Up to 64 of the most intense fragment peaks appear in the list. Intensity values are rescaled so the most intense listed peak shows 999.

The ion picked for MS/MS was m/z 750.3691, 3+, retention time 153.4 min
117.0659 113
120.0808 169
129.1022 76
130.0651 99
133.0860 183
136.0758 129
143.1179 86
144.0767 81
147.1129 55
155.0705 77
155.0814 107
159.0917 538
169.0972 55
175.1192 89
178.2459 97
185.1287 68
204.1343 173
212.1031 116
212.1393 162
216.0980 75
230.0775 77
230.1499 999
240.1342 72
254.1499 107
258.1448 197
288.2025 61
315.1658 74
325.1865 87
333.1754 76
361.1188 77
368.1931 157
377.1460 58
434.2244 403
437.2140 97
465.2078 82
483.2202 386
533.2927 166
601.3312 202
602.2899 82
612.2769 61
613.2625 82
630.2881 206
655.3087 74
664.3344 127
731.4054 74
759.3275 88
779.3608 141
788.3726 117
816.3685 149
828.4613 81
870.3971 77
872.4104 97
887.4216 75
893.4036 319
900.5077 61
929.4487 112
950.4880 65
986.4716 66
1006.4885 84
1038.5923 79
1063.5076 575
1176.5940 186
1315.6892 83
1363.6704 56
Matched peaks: {"147.1129": "y1 +K", "204.1343": "y2 +G", "333.1754": "y3 +E", "434.2244": "y4 +T", "533.2927": "y5 +V", "664.3344": "y6 +M", "779.3608": "y7 +D", "893.4036": "y8 +N", "1006.4885": "y9 +I", "1063.5076": "y10 +G", "1176.5940": "y11 +L", "258.1448": "b2 +[Carbamidomethyl]-SL", "887.4216": "b8", "129.1022": "y1-H2O", "315.1658": "y3-H2O", "240.1342": "b2-H2O", "870.3971": "b8-NH3", "117.0659": "a1", "230.1499": "a2", "155.0814": "int(PG)", "230.0775": "int(ND)", "254.1499": "int(PGV)", "361.1188": "int(NDM)", "368.1931": "int(PGVN)", "377.1460": "int(NDF)", "483.2202": "int(PGVND)", "630.2881": "int(PGVNDF)", "120.0808": "immonium F", "159.0917": "immonium W"}
Proposed peptide: [Carbamidomethyl]-SLPGVNDFWLGINDMVTEGK
How sure: likely

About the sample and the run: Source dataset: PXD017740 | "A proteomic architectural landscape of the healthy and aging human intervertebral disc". The sample comes from Homo sapiens. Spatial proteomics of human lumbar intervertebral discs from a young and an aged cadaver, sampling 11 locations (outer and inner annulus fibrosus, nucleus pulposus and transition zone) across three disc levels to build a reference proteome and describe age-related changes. Conditions of this sample: material: intervertebral disc; extract: 4M guanidine hydrochloride extract, tryptic peptides; fraction: high pH reversed-phase fraction 2. The protein sample was treated with trypsin for digestion. MS instrument: Orbitrap Fusion Lumos | fragmentation: HCD.